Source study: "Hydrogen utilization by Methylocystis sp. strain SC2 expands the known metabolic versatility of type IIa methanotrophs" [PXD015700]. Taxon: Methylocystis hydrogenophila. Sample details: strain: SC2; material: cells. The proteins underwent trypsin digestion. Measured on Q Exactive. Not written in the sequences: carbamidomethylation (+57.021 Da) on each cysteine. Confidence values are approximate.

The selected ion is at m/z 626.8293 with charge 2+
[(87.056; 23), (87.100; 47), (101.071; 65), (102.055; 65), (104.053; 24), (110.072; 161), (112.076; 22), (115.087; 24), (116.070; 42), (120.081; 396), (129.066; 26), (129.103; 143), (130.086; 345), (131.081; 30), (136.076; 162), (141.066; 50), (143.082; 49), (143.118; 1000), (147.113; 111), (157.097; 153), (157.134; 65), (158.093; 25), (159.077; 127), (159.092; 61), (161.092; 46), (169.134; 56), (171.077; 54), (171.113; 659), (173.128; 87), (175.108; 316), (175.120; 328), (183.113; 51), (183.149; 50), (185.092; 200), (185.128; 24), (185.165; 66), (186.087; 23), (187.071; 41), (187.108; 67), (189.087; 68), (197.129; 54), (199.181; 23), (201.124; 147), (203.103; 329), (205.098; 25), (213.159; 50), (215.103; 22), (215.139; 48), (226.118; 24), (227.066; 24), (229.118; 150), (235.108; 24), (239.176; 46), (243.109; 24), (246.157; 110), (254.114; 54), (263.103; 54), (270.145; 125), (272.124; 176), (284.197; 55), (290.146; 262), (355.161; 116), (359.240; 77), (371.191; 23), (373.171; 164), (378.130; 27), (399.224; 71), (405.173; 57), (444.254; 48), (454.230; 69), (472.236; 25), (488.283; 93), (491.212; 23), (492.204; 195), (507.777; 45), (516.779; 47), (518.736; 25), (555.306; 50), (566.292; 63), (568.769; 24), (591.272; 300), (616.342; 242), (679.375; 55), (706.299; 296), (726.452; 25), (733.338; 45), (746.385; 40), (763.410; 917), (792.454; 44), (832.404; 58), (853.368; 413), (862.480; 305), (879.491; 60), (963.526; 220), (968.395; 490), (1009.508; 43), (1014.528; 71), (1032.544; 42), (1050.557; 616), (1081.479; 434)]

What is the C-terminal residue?
R, that is, arginine.

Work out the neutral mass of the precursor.
1251.644 Da. Working: subtract the proton mass 1.00728 from the m/z, then multiply by 2.

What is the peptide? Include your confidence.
{"TTSTVFQELAR": "very strong"}

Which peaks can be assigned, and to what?
101.071 is immonium Q, 102.055 is immonium E, 120.081 is immonium F, 158.093 is y1-NH3, 175.108 is a2, 175.120 is y1, 185.092 is b2-H2O, 203.103 is b2, 246.157 is y2, 272.124 is b3-H2O, 359.240 is y3, 371.191 is internal QEL, 373.171 is b4-H2O, 472.236 is b5-H2O, 488.283 is y4, 516.779 is y9-H2O++, 616.342 is y5, 746.385 is y6-NH3, 763.410 is y6, 862.480 is y7, 963.526 is y8, 1032.544 is y9-H2O, 1050.557 is y9

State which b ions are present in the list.
b2.